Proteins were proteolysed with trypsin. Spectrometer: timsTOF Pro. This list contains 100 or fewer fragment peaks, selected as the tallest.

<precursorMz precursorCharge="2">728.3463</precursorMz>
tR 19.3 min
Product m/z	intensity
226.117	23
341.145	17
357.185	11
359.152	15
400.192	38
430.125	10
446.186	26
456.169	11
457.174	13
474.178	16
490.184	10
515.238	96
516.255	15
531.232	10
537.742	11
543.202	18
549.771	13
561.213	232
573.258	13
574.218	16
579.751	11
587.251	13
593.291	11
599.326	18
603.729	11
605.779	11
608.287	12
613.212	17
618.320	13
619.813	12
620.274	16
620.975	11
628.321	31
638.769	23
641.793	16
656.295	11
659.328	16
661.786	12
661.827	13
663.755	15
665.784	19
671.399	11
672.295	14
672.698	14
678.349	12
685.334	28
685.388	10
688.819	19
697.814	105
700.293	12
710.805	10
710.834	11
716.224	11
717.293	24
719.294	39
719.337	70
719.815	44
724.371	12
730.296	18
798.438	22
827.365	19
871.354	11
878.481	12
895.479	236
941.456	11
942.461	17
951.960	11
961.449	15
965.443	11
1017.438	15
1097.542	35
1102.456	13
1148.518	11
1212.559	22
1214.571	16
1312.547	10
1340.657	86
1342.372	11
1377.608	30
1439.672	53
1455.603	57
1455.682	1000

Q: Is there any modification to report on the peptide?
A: Yes, modified as follows: carbamidomethylation on C11.

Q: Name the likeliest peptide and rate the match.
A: {"DKDSDPLGIHC(+57.02)AK": 0.99}

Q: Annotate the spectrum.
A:
- 1455.682: parent+
- 895.479: y8+
- 561.213: b5+
- 515.238: y4+
- 1340.657: y12+
- 719.337: parent-H2O++
- 1097.542: y10+
- 628.321: y5+
- 685.334: y6+
- 446.186: b4+
- 226.117: b2-H2O+
- 1212.559: y11+
- 543.202: b5-H2O+
- 341.145: b3-H2O+
- 359.152: b3+
- 661.827: y12-H2O++
- 941.456: b9+